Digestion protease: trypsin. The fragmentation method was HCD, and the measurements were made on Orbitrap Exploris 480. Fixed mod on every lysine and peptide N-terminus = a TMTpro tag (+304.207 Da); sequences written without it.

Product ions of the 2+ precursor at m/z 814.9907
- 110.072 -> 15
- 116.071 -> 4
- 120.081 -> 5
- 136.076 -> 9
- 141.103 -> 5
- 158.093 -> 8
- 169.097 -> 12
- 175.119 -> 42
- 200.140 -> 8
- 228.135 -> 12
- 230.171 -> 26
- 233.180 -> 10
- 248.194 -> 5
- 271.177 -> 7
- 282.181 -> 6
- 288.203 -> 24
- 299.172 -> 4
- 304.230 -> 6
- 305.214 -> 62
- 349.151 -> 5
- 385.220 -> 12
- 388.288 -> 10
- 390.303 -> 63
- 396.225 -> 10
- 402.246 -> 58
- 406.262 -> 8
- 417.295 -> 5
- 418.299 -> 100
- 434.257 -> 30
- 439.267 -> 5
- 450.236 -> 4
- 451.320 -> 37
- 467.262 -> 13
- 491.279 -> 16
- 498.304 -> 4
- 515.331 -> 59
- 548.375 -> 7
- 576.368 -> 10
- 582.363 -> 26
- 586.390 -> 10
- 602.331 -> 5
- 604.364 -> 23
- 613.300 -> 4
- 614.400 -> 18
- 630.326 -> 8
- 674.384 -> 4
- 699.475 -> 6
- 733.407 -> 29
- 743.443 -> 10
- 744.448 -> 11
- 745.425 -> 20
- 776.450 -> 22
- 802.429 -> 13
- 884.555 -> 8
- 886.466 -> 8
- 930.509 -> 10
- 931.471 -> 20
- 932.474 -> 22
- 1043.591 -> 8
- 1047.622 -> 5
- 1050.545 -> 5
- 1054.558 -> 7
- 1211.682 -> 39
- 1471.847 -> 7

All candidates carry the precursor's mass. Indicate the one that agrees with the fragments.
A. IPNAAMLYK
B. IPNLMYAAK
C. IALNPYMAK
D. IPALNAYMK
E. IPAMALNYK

Candidate D: IPALNAYMK. Looking at matched b and y ions, we get 3 for A, 3 for B, 3 for C, 11 for D and 5 for E.

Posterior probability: 0.99
Fragment assignments: 451.320 [y(1)] | 582.363 [y(2)] | 745.425 [y(3)] | 930.509 [y(5)] | 1043.591 [y(6)] | 1211.682 [y(8)] | 418.299 [b(1)] | 586.390 [b(3)] | 699.475 [b(4)] | 884.555 [b(6)] | 1047.622 [b(7)] | 390.303 [a(1)] | 282.181 [internal-PAL] | 299.172 [internal-ALN] | 349.151 [internal-NAY] | 396.225 [internal-PALN] | 467.262 [internal-PALNA] | 630.326 [internal-PALNAY] | 136.076 [Imm-Y] | 305.214 [whole tag]